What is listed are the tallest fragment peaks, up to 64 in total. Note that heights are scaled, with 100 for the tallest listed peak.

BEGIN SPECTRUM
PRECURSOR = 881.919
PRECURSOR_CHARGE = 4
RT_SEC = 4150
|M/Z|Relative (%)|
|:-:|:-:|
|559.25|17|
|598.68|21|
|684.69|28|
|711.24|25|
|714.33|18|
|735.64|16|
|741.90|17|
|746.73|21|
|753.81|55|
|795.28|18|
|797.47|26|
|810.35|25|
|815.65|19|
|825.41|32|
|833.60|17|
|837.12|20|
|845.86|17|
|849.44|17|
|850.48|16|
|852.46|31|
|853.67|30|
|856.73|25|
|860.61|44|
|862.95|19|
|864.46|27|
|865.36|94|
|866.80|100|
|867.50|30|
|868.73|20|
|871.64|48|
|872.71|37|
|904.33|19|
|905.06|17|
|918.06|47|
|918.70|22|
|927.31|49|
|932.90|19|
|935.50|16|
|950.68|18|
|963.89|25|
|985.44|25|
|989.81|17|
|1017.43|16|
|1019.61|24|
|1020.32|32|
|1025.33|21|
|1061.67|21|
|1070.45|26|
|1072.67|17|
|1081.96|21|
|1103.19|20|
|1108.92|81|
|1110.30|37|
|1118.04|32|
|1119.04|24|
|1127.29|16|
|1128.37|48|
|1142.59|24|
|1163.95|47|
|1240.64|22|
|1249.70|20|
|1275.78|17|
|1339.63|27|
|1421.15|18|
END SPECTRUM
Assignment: AEGSDVANAVLDGADC[Propionamide]IM[Oxidation]LSGETAKGDYPLEAVR (prob. 40%)
Assigned peaks:
1019.61,y9
927.31,y17++
1070.45,y19++
714.33,y19+++
1128.37,y20++
1163.95,y21++
795.28,y22+++
1249.70,y23++
833.60,y23+++
904.33,y25+++
989.81,y28+++
1108.92,y32+++
559.25,b6
1142.59,b12
837.12,b17++
1339.63,b27++
1421.15,b28++

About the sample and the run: Source organism: Homo sapiens. Sample conditions: genotype: G6PD site-specific acetyl-lysine K497; extract: in-gel trypsin digest of G6PD band. Proteins were proteolysed with trypsin. Mass spectrometer: LTQ Orbitrap. Fragmentation method: CID. The fragment scans are low resolution (about ±0.5 m/z).